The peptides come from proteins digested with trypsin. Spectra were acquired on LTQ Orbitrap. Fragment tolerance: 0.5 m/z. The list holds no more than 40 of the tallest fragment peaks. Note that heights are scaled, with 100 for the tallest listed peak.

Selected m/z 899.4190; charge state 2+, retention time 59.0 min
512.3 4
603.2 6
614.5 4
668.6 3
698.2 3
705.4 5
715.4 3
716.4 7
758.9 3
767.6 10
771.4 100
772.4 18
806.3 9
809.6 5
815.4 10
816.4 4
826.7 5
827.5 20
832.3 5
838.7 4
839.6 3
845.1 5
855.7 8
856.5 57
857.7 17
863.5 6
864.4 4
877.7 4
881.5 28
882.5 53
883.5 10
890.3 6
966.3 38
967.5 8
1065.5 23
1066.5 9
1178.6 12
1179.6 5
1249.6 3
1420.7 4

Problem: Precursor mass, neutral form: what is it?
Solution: Mass (neutral) 1796.823 Da, computed as (m/z − 1.00728) × 2.

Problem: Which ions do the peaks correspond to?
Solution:
m/z 806.3: y7
m/z 966.3: y8 +C(cam)
m/z 1065.5: y9 +V
m/z 1178.6: y10 +L
m/z 1249.6: y11 +A
m/z 1420.7: y13 +GN
m/z 767.6: y14^2 +L
m/z 832.3: b8
m/z 603.2: b6-NH3
m/z 715.4: b7-H2O
m/z 716.4: b7-NH3
m/z 815.4: b8-NH3
m/z 890.3: precursor-H2O^2
m/z 816.4: b8-NH3 iso1
m/z 967.5: y8 iso1
m/z 1066.5: y9 iso1
m/z 1179.6: y10 iso1

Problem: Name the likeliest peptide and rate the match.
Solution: TYLGNALVC(cam)TC(cam)YGGSR(+6)
Match confidence: near certain, 99%

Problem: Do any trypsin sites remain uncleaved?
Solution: None were missed.

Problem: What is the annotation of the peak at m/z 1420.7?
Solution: The peak at m/z 1420.7 is assigned to y13, which represents the last 13 residues (GNALVCTCYGGSR), charge 1+.